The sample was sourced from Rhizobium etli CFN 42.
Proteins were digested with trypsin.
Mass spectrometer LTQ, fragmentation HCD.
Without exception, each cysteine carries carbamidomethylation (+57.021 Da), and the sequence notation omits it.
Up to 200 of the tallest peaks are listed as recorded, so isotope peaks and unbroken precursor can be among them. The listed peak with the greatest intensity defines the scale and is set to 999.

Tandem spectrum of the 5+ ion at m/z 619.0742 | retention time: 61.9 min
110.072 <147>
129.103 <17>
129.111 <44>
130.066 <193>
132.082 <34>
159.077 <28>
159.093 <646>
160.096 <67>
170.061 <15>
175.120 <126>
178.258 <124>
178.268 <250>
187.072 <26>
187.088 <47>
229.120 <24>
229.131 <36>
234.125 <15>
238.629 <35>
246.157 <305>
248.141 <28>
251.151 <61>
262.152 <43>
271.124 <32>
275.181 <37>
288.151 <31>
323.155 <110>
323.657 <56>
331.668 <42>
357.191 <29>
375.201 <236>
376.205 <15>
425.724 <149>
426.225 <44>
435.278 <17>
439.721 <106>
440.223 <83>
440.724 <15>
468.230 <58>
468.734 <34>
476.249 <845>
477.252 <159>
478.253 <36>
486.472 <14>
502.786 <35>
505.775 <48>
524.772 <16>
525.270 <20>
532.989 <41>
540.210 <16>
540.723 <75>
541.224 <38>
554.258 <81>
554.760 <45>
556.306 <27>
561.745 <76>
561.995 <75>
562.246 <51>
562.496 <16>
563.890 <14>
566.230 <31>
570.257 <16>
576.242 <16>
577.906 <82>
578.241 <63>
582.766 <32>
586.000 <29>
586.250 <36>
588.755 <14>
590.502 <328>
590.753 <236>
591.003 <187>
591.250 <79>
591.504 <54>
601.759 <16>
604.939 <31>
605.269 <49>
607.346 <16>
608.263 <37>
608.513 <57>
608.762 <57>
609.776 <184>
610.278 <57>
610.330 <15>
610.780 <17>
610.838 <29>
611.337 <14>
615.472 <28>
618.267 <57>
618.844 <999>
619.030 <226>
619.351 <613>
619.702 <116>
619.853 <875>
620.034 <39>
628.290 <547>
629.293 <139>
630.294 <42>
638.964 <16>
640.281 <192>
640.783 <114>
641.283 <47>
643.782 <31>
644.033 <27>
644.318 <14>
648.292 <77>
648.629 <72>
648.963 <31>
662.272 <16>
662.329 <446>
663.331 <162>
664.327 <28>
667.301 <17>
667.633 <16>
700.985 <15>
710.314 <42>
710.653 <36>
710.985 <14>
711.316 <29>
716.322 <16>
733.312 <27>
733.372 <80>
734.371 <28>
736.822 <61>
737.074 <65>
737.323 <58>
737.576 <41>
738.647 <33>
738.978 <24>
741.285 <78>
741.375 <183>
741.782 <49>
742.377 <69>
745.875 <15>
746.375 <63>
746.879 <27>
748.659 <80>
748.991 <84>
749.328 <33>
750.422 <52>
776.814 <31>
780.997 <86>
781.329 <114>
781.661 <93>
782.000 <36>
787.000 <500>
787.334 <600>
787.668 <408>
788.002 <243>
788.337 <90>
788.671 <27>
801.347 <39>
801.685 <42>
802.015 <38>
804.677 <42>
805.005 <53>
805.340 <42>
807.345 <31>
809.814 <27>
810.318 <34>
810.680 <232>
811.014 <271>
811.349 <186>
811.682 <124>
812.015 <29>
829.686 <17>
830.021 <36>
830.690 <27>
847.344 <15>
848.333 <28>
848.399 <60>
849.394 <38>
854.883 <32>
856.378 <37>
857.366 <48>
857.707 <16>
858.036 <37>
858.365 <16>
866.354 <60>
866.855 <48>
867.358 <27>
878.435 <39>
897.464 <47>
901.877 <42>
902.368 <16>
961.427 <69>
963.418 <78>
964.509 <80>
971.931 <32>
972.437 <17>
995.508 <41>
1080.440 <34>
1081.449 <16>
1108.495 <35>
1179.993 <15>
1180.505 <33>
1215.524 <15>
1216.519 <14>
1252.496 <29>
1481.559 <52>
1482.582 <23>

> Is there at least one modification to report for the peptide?
No reportable modification.

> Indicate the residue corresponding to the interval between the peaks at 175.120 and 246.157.
The step is 71.037; alanine (A) has residue mass 71.037 and matches it.

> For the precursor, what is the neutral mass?
It comes to 3090.335 Da, via (m/z − 1.00728) × 5.

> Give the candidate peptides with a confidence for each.
MRQPDLHGGDGDTGDRPHGEDDAWTEAR [very high, 99%]

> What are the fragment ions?
110.072: imm H
159.077: internal TG
159.093: imm W
160.096: imm W 13C
175.120: y1
187.072: internal GE
229.120: internal DL
229.131: y2-17
238.629: y4^2
246.157: y2
251.151: internal LH
271.124: b2-17
288.151: b2
323.155: y5-17^2
323.657: y5-17^2 13C
331.668: y5^2
357.191: y3-18
375.201: y3
376.205: y3 13C
439.721: b7^2
440.223: b7^2 13C
440.724: b7^2 13C2
468.230: b8^2
468.734: b8^2 13C
476.249: y4
477.252: y4 13C
478.253: y4 13C2
554.258: b10^2
554.760: b10^2 13C
570.257: b16^3
582.766: b11^2
604.939: y16^3
605.269: y16^3 13C
615.472: p-18^5
628.290: b5
629.293: b5 13C
630.294: b5 13C2
640.281: b12^2
640.783: b12^2 13C
641.283: b12^2 13C2
643.782: y11^2
644.318: y5-18
648.292: b18^3
648.629: b18^3 13C
648.963: b18^3 13C2
662.329: y5
663.331: y5 13C
667.301: b19^3
667.633: b19^3 13C
710.314: b20^3
710.653: b20^3 13C
710.985: b20^3 13C2
711.316: b20^3 13C3
733.372: y6
734.371: y6 13C
738.647: y21^3
738.978: y21^3 13C
741.375: b6
742.377: b6 13C
748.659: b21^3
748.991: b21^3 13C
749.328: b21^3 13C2
787.000: b22^3
787.334: b22^3 13C
787.668: b22^3 13C2
788.002: b22^3 13C3
810.680: b23^3
811.014: b23^3 13C
811.349: b23^3 13C2
811.682: b23^3 13C3
848.399: y7
854.883: b16^2
856.378: y15^2
878.435: b7
963.418: y8
971.931: b18^2
972.437: b18^2 13C
1179.993: b22^2
1180.505: b22^2 13C
1215.524: b23^2